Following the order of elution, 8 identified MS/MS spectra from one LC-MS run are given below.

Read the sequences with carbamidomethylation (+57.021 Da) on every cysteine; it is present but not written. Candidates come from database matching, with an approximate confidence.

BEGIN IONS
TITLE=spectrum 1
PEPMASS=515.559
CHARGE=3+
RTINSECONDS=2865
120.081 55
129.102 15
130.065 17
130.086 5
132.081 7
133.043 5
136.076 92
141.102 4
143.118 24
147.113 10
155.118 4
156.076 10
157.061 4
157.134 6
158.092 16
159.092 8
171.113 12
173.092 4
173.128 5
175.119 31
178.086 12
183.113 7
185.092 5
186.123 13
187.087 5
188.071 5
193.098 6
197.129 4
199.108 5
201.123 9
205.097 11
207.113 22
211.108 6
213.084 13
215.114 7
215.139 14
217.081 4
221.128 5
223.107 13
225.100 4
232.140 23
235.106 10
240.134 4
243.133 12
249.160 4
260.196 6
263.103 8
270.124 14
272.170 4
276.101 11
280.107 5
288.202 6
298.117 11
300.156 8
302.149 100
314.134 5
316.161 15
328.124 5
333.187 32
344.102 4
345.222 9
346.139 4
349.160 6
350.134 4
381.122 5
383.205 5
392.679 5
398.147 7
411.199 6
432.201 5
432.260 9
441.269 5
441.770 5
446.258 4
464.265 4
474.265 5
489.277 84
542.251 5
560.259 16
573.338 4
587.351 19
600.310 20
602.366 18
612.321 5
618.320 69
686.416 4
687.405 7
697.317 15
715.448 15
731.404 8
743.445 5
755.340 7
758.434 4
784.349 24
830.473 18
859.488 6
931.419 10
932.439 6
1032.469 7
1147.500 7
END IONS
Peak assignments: 276.101 -> y2+ +PC, 432.201 -> y3+ +R, 560.259 -> y4+ +Q, 697.317 -> y5+ +H, 349.160 -> y5++, 784.349 -> y6+ +S, 392.679 -> y6++, 931.419 -> y7+ +F, 1032.469 -> y8+ +T, 1147.500 -> y9+ +D, 542.251 -> y4-H2O+, 223.107 -> a2+, 350.134 -> int(SFD), 120.081 -> immonium F, 133.043 -> immonium C(cam), 136.076 -> immonium Y
Proposed sequence: YSFDTFSHQRPC (0.98)
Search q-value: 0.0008

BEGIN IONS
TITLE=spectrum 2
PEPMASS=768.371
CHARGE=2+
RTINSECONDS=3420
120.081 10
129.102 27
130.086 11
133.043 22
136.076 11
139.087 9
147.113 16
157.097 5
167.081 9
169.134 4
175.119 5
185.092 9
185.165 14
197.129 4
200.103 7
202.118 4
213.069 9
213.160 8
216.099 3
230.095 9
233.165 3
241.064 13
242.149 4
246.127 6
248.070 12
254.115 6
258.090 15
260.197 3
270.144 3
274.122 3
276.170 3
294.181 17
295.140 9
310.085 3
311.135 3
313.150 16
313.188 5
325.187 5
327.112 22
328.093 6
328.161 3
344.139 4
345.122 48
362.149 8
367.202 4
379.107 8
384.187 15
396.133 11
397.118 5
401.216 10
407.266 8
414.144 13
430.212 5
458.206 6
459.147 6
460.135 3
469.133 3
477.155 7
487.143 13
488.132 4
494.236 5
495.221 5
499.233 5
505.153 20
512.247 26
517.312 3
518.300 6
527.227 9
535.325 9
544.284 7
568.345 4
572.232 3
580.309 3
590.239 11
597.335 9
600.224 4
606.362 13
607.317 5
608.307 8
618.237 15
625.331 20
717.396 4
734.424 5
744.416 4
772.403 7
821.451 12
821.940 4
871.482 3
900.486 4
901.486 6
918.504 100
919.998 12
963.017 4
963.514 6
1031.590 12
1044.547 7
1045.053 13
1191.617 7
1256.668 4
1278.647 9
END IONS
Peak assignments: 147.113 -> y1+ +K, 294.181 -> y2+ +F, 407.266 -> y3+ +L, 535.325 -> y4+ +Q, 606.362 -> y5+ +A, 734.424 -> y6+ +Q, 821.451 -> y7+ +S, 918.504 -> y8+ +P, 1031.590 -> y9+ +I, 1191.617 -> y10+ +C, 1278.647 -> y11+ +S, 258.090 -> b2+ +CP, 345.122 -> b3+ +S, 505.153 -> b4+ +C, 618.237 -> b5+ +I, 129.102 -> y1-H2O+, 130.086 -> y1-NH3+, 276.170 -> y2-H2O+, 517.312 -> y4-H2O+, 518.300 -> y4-NH3+, 717.396 -> y6-NH3+, 900.486 -> y8-H2O+, 901.486 -> y8-NH3+, 327.112 -> b3-H2O+, 487.143 -> b4-H2O+, 600.224 -> b5-H2O+, 133.043 -> a1+, 230.095 -> a2+, 477.155 -> a4+, 590.239 -> a5+, 157.097 -> int(PS-CO), 167.081 -> int(PS-H2O), 185.092 -> int(PS), 200.103 -> int(QA), 216.099 -> int(SQ), 242.149 -> int(QL), 246.127 -> int(CI-CO), 248.070 -> int(SC), 274.122 -> int(CI), 295.140 -> int(PSQ-H2O), 313.150 -> int(PSQ), 313.188 -> int(AQL), 328.161 -> int(QAQ), 384.187 -> int(PSQA), 458.206 -> int(PSCI), 512.247 -> int(PSQAQ), 625.331 -> int(PSQAQL), 120.081 -> immonium F
Proposed sequence: CPSCIPSQAQLFK (0.99)
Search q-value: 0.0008
Taxon: Mus musculus

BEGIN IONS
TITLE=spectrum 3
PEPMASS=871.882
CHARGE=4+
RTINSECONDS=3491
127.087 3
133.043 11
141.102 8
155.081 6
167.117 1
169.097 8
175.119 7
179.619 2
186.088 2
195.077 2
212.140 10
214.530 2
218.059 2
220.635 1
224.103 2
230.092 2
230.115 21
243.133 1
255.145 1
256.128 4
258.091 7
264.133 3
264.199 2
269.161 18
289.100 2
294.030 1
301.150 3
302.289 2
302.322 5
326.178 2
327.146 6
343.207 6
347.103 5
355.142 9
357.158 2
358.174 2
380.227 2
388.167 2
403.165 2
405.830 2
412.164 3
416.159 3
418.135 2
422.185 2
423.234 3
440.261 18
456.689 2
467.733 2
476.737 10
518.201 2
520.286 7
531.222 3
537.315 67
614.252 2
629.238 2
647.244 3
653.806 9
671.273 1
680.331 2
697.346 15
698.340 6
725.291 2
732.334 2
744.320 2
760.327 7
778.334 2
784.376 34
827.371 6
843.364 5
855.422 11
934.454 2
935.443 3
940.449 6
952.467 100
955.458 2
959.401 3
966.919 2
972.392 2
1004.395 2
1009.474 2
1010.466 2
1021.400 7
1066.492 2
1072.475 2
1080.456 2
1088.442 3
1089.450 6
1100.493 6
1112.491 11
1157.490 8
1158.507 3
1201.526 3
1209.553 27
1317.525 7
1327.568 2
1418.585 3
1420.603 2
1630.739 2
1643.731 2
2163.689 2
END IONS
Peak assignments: 175.119 -> y1+ +R, 343.207 -> y3+ +PA, 440.261 -> y4+ +P, 220.635 -> y4++, 537.315 -> y5+ +P, 269.161 -> y5++, 697.346 -> y6+ +C, 784.376 -> y7+ +S, 855.422 -> y8+ +A, 952.467 -> y9+ +P, 476.737 -> y9++, 1112.491 -> y10+ +C, 1209.553 -> y11+ +P, 653.806 -> y12++ +P, 230.115 -> b2+ +TQ, 301.150 -> b3+ +A, 358.174 -> b4+ +G, 518.201 -> b5+ +C, 647.244 -> b6+ +E, 760.327 -> b7+ +I, 1021.400 -> b9+ +TC, 1418.585 -> b13+, 778.334 -> b14++ +H, 1089.450 -> b19++, 326.178 -> y3-NH3+, 423.234 -> y4-NH3+, 520.286 -> y5-NH3+, 934.454 -> y9-H2O+, 935.443 -> y9-NH3+, 467.733 -> y9-H2O++, 629.238 -> b6-H2O+, 843.364 -> b8-H2O+, 1080.456 -> b19-H2O++, 732.334 -> a7+, 127.087 -> int(GP-CO), 141.102 -> int(PA-CO), 155.081 -> int(GP), 169.097 -> int(PA), 218.059 -> int(GC), 243.133 -> int(EI), 256.128 -> int(PAS), 258.091 -> int(CP), 347.103 -> int(GCE), 355.142 -> int(PPC), 357.158 -> int(CPV), 403.165 -> int(CEI), 412.164 -> int(CGPP), 416.159 -> int(CPAS), 418.135 -> int(AGCE), 133.043 -> immonium C(cam)
Proposed sequence: TQAGCEITCPVNSHYELCGPPCPASCPPPAR at M+1 (0.99)
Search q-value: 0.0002
Taxon: Mus musculus

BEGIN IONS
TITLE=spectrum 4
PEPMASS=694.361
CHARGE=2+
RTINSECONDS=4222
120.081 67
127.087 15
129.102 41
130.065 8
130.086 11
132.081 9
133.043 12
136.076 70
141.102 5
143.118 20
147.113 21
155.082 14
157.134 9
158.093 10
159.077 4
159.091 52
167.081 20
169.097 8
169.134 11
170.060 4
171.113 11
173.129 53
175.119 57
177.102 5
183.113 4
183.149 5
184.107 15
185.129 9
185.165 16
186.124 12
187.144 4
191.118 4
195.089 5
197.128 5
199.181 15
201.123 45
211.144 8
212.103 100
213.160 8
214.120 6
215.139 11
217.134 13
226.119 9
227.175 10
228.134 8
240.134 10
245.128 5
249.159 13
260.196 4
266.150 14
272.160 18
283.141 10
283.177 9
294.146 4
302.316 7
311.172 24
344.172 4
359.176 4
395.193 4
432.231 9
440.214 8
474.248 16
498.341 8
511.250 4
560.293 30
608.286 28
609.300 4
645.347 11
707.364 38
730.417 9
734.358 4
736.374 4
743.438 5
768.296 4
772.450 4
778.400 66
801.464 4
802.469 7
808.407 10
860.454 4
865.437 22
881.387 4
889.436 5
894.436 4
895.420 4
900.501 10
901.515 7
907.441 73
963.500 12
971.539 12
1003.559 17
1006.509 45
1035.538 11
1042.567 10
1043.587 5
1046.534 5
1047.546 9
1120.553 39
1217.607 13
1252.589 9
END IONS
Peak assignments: 175.119 -> y1+ +R, 432.231 -> y3+ +AW, 560.293 -> y5+ +GA, 707.364 -> y6+ +F, 778.400 -> y7+ +A, 907.441 -> y8+ +E, 1006.509 -> y9+ +V, 1120.553 -> y10+ +N, 1217.607 -> y11+ +P, 171.113 -> b2+ +VA, 158.093 -> y1-NH3+, 344.172 -> y2-NH3+, 889.436 -> y8-H2O+, 143.118 -> a2+, 283.141 -> int(APN), 311.172 -> int(PNV), 440.214 -> int(PNVE), 511.250 -> int(PNVEA), 120.081 -> immonium F, 159.091 -> immonium W
Proposed sequence: VAPNVEAFGAAWR (0.99)
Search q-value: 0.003
Taxon: Mus musculus

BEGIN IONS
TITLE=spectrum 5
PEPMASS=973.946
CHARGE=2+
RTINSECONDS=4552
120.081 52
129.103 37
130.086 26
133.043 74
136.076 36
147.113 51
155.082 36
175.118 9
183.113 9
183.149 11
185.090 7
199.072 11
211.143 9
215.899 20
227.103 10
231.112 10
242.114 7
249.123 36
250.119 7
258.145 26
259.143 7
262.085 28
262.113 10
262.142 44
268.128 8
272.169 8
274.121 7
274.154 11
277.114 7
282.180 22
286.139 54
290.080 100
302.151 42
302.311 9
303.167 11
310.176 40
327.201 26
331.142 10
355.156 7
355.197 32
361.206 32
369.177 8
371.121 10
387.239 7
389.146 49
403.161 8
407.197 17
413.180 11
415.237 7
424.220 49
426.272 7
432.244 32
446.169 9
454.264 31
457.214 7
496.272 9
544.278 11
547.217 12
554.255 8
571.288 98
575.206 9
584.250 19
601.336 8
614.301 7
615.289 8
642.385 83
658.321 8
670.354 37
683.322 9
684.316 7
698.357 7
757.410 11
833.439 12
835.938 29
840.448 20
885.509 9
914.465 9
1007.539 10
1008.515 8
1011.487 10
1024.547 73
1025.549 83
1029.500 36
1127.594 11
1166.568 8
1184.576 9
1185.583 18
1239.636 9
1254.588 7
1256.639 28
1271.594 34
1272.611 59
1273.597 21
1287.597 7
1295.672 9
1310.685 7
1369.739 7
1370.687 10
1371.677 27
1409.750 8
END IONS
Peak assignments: 147.113 -> y1+ +K, 310.176 -> y2+ +Y, 424.220 -> y3+ +N, 571.288 -> y4+ +F, 670.354 -> y5+ +V, 840.448 -> y7+ +GL, 1024.547 -> y9+ +PS, 1184.576 -> y10+ +C, 1271.594 -> y11+ +S, 1370.687 -> y12+ +V, 286.139 -> b3+ +DGL, 446.169 -> b4+ +C, 575.206 -> b5+ +E, 129.103 -> y1-H2O+, 130.086 -> y1-NH3+, 407.197 -> y3-NH3+, 554.255 -> y4-NH3+, 1166.568 -> y10-H2O+, 1254.588 -> y11-NH3+, 268.128 -> b3-H2O+, 258.145 -> a3+, 547.217 -> a5+, 242.114 -> int(PSG), 331.142 -> int(GLC), 355.197 -> int(PSGL), 389.146 -> int(CEV), 454.264 -> int(PSGLV), 601.336 -> int(PSGLVF), 120.081 -> immonium F, 133.043 -> immonium C(cam), 136.076 -> immonium Y, 1025.549 -> y9+ iso1, 1185.583 -> y10+ iso1
Proposed sequence: DGLCEVSCPSGLVFNYK at M+2 (0.99)
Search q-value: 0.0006
Taxon: Mus musculus

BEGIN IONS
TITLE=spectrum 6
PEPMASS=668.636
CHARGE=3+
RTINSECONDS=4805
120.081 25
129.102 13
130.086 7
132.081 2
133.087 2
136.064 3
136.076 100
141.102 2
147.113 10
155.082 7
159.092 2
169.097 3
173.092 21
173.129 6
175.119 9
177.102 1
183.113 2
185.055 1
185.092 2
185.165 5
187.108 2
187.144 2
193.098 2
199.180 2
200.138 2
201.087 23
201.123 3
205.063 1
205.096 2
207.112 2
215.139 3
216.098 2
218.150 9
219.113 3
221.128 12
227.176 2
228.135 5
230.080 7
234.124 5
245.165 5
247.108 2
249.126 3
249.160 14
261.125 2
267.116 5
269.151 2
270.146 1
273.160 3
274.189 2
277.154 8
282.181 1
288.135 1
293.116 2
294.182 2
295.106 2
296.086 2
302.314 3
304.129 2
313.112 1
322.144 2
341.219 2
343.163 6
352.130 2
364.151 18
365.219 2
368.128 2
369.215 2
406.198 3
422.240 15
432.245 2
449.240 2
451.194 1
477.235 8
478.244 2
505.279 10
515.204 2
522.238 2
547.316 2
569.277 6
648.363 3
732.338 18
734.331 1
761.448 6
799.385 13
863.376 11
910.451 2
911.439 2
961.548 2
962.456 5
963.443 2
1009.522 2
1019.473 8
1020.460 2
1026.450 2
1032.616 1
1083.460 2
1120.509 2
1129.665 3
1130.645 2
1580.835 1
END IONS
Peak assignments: 147.113 -> y1+ +K, 218.150 -> y2+ +A, 365.219 -> y3+ +F, 183.113 -> y3++, 422.240 -> y4+ +G, 569.277 -> y5+ +M[Oxidation], 732.338 -> y6+ +Y, 863.376 -> y7+ +M, 1026.450 -> y8+ +Y, 1083.460 -> y9+ +G, 201.087 -> b2+ +AE, 364.151 -> b3+ +Y, 477.235 -> b4+ +I, 129.102 -> y1-H2O+, 130.086 -> y1-NH3+, 200.138 -> y2-H2O+, 201.123 -> y2-NH3+, 505.279 -> y5-CH4SO+, 799.385 -> y7-CH4SO+, 1019.473 -> y9-CH4SO+, 1120.509 -> y10-CH4SO+, 173.092 -> a2+, 449.240 -> a4+, 177.102 -> int(GF-CO), 199.180 -> int(IL-CO), 205.063 -> int(M[Oxidation]G), 205.096 -> int(GF), 219.113 -> int(FA), 227.176 -> int(IL), 228.135 -> int(LN), 230.080 -> int(ND), 249.160 -> int(YI-CO), 277.154 -> int(YI), 293.116 -> int(EY), 341.219 -> int(ILN), 343.163 -> int(LND), 352.130 -> int(GYM), 368.128 -> int(YM[Oxidation]G), 406.198 -> int(EYI), 120.081 -> immonium F, 136.076 -> immonium Y
Proposed sequence: AEYILNDTGYMYM[Oxidation]GFAK at M+1 (0.98)
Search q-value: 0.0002
Taxon: Mus musculus

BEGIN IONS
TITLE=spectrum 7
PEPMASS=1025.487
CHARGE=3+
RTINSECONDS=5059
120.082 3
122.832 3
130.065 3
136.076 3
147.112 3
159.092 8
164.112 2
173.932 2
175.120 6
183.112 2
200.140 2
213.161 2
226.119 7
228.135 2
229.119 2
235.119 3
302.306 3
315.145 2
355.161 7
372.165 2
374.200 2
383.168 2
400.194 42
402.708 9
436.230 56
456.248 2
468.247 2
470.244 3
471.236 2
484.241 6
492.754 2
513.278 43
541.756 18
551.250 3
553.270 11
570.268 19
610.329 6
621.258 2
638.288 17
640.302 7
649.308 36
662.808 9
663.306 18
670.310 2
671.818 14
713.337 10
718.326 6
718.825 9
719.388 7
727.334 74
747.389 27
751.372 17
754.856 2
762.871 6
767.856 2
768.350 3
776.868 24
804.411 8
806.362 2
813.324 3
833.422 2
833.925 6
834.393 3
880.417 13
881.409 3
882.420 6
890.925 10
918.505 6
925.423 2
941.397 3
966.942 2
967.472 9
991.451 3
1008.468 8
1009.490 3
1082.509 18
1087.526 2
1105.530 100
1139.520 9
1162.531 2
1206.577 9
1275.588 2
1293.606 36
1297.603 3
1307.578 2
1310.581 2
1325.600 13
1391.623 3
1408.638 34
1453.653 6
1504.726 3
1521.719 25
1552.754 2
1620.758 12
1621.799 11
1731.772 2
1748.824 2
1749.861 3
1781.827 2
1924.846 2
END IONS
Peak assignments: 175.120 -> y1+ +R, 436.230 -> y4+ +GGF, 551.250 -> y5+ +D, 638.288 -> y6+ +S, 751.372 -> y7+ +I, 880.417 -> y8+ +E, 1008.468 -> y9+ +Q, 1105.530 -> y10+ +P, 553.270 -> y10++, 1206.577 -> y11+ +T, 1293.606 -> y12+ +S, 1408.638 -> y13+ +D, 1521.719 -> y14+ +L, 1748.824 -> y16+ +QV, 400.194 -> b3+ +RQD, 513.278 -> b4+ +L, 610.329 -> b5+ +P, 747.389 -> b6+ +H, 374.200 -> b6++, 804.411 -> b7+ +G, 402.708 -> b7++, 967.472 -> b8+ +Y, 484.241 -> b8++, 1082.509 -> b9+ +D, 541.756 -> b9++, 1139.520 -> b10+ +G, 570.268 -> b10++, 1325.600 -> b11+ +W, 663.306 -> b11++, 1453.653 -> b12+ +Q, 727.334 -> b12++, 776.868 -> b13++ +V, 833.422 -> b14++ +L, 890.925 -> b15++ +D, 621.258 -> y6-NH3+, 991.451 -> y9-NH3+, 1087.526 -> y10-H2O+, 1275.588 -> y12-H2O+, 1391.623 -> y13-NH3+, 383.168 -> b3-NH3+, 1307.578 -> b11-H2O+, 718.326 -> b12-H2O++, 718.825 -> b12-NH3++, 767.856 -> b13-H2O++, 768.350 -> b13-NH3++, 882.420 -> b15-NH3++, 925.423 -> b16-H2O++, 1297.603 -> a11+, 200.140 -> int(QV-CO), 213.161 -> int(VL), 226.119 -> int(PQ), 228.135 -> int(QV), 229.119 -> int(DL), 235.119 -> int(PH), 315.145 -> int(WQ), 355.161 -> int(PQE), 372.165 -> int(GWQ), 456.248 -> int(QVLD), 468.247 -> int(PQEI), 471.236 -> int(GWQV), 120.082 -> immonium F, 136.076 -> immonium Y, 159.092 -> immonium W, 833.925 -> b14++ iso1
Proposed sequence: RQDLPHGYDGWQVLDSTPQEISDGGFR at M+1 (0.99)
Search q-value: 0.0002
Taxon: Mus musculus

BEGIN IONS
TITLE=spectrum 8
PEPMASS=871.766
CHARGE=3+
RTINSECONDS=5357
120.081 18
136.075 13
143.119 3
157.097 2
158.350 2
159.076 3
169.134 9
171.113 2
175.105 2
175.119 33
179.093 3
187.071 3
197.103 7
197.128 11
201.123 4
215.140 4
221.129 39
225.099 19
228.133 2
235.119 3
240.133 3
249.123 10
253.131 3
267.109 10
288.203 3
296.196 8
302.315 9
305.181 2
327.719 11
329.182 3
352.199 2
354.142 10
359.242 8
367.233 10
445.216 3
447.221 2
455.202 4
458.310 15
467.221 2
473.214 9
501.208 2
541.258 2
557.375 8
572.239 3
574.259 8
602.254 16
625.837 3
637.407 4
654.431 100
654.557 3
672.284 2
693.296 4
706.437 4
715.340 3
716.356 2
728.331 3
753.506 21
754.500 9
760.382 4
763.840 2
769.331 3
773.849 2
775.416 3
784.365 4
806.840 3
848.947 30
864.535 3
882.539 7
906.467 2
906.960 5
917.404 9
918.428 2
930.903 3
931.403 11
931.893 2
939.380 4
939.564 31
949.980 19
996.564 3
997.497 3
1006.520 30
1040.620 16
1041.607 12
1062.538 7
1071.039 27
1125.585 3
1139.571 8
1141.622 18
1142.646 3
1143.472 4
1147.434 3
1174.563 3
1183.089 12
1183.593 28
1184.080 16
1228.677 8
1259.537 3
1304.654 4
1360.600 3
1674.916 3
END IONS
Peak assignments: 175.119 -> y1+ +R, 288.203 -> y2+ +I, 359.242 -> y3+ +A, 458.310 -> y4+ +V, 557.375 -> y5+ +V, 654.431 -> y6+ +P, 327.719 -> y6++, 753.506 -> y7+ +V, 882.539 -> y8+ +E, 939.564 -> y9+ +G, 1040.620 -> y10+ +T, 1228.677 -> y12+ +ST, 1674.916 -> y16+, 906.467 -> y17++ +D[Cation:Na], 949.980 -> y18++ +S, 1006.520 -> y19++ +L, 1071.039 -> y20++ +E, 1139.571 -> y21++ +H, 1183.089 -> y22++ +S, 249.123 -> b2+ +TF, 473.214 -> b4+ +SH, 602.254 -> b5+ +E, 715.340 -> b6+ +L, 939.380 -> b8+ +SD[Cation:Na], 1143.472 -> b10+ +FG, 572.239 -> b10++, 693.296 -> b12++ +LE, 930.903 -> b17++, 637.407 -> y6-NH3+, 864.535 -> y8-H2O+, 1062.538 -> y20-NH3++, 1174.563 -> y22-NH3++, 455.202 -> b4-H2O+, 784.365 -> b7-H2O+, 221.129 -> a2+, 574.259 -> a5+, 143.119 -> int(GL-CO), 159.076 -> int(TG), 169.134 -> int(VP-CO), 171.113 -> int(GL), 187.071 -> int(GE), 197.103 -> int(SH-CO), 197.128 -> int(VP), 201.123 -> int(LS), 225.099 -> int(SH), 267.109 -> int(HE), 296.196 -> int(VPV), 354.142 -> int(SHE), 367.233 -> int(PVVA), 447.221 -> int(FGLE), 501.208 -> int(FSHE), 120.081 -> immonium F, 1183.593 -> y22++ iso1
Proposed sequence: TFSHELSDFGLESTTGEVPVVAIR with a sodium ion in place of a proton (+21.982 Da) (unlocalised) (0.90)
Taxon: Mus musculus

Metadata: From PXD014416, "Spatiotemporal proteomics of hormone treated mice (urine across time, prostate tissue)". The analysed material came from Mus musculus. Sample details: material: prostate; treatment: untreated; time: 8 weeks. The peptides come from proteins digested with trypsin. Instrument and fragmentation method: Q Exactive, HCD.